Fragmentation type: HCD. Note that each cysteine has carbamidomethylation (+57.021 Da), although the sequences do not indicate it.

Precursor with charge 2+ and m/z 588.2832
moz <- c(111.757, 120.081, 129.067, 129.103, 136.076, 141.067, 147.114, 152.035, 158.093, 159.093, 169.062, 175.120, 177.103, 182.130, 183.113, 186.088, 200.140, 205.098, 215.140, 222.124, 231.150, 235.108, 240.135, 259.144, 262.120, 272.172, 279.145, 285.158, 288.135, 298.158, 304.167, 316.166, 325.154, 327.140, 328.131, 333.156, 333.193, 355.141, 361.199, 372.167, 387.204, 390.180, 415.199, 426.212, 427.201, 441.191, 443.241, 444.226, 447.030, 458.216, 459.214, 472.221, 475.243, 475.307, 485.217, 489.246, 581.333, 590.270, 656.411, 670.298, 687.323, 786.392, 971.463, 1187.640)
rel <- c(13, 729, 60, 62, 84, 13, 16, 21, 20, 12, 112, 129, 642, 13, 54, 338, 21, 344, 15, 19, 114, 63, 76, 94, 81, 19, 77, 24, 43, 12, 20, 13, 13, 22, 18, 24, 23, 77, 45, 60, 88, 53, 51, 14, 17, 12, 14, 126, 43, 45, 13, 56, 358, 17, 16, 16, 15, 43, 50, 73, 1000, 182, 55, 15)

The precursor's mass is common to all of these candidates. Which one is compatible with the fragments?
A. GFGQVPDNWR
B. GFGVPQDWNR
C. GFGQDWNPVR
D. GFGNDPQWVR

Best fit: A
How many b and y ions match? 10 for A, 6 for B, 6 for C and 4 for D.

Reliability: 99%
Ions assigned: y1+ (175.120), y2+ (361.199), y3+ (475.243), y4+ (590.270), y5+ (687.323), y6+ (786.392), b2+ (205.098), b3+ (262.120), b4+ (390.180), b5+ (489.246), y1-NH3+ (158.093), y3-NH3+ (458.216), y5-NH3+ (670.298), b4-H2O+ (372.167), b5-NH3+ (472.221), a2+ (177.103), int GQ (186.088), int GQV (285.158), int FGQ (333.156), imm F (120.081), imm W (159.093)